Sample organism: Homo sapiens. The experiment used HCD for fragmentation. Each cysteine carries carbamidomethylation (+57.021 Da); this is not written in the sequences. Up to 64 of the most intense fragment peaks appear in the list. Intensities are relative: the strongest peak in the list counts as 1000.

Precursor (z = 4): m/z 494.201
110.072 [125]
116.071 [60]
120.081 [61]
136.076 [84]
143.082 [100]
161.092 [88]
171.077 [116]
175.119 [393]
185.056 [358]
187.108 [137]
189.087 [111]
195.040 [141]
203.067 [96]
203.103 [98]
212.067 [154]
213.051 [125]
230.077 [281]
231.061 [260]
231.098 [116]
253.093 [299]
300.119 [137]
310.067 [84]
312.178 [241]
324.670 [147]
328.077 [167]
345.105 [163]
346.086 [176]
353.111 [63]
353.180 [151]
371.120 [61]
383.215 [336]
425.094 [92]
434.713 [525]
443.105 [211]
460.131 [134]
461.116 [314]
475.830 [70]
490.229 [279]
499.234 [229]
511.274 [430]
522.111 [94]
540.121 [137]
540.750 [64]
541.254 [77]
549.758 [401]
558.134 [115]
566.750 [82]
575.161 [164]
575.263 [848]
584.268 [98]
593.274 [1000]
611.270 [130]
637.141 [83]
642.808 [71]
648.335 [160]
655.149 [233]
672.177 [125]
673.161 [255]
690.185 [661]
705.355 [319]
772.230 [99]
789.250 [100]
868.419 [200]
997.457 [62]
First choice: DNDDDDVSTEYGHQAHR [99%]
Formula: C78H112N26O35
Calculated monoisotopic mass: 1972.7783 Da
Share of listed intensity explained: 76%
Bonds covered: 15 of 16
Protein match: Sarcoplasmic reticulum histidine-rich calcium-binding protein (HRC, P23327)
Protein positions: 304-320
Residues whose order the peaks leave open: D1-N2
Annotated peaks:
110.072 [125] "imm(H)"
116.071 [60] "?"
120.081 [61] "?"
136.076 [84] "imm(Y)"
143.082 [100] "?"
161.092 [88] "internal-ST-28"
171.077 [116] "internal-ST-18"
175.119 [393] "y(1)"
185.056 [358] "?"
187.108 [137] "internal-VS"
189.087 [111] "internal-ST"
195.040 [141] "?"
203.067 [96] "internal-DD-28"
203.103 [98] "internal-TE-28"
212.067 [154] "b(2)-18"
213.051 [125] "b(2)-17"
230.077 [281] "b(2)"
231.061 [260] "internal-DD"
231.098 [116] "internal-TE"
253.093 [299] "?"
300.119 [137] "?"
310.067 [84] "?"
312.178 [241] "y(2)"
324.670 [147] "y(5)^2+"
328.077 [167] "b(3)-17"
345.105 [163] "b(3)"
346.086 [176] "internal-DDD"
353.111 [63] "?"
353.180 [151] "y(6)^2+"
371.120 [61] "?"
383.215 [336] "y(3)"
425.094 [92] "?"
434.713 [525] "y(7)^2+"
443.105 [211] "b(4)-17"
460.131 [134] "b(4)"
461.116 [314] "internal-DDDD"
475.830 [70] "?"
490.229 [279] "y(8)-18^2+"
499.234 [229] "y(8)^2+"
511.274 [430] "y(4)"
522.111 [94] "?"
540.121 [137] "?"
540.750 [64] "y(9)-18^2+"
541.254 [77] "y(9)-18^2+ iso1"
549.758 [401] "y(9)^2+"
558.134 [115] "b(5)-17"
566.750 [82] "?"
575.161 [164] "b(5)"
575.263 [848] "?"
584.268 [98] "y(10)-18^2+"
593.274 [1000] "y(10)^2+"
611.270 [130] "?"
637.141 [83] "?"
642.808 [71] "y(11)^2+"
648.335 [160] "y(5)"
655.149 [233] "?"
672.177 [125] "b(6)-18"
673.161 [255] "b(6)-17"
690.185 [661] "b(6)"
705.355 [319] "y(6)"
772.230 [99] "b(7)-17"
789.250 [100] "b(7)"
868.419 [200] "y(7)"
997.457 [62] "y(8)"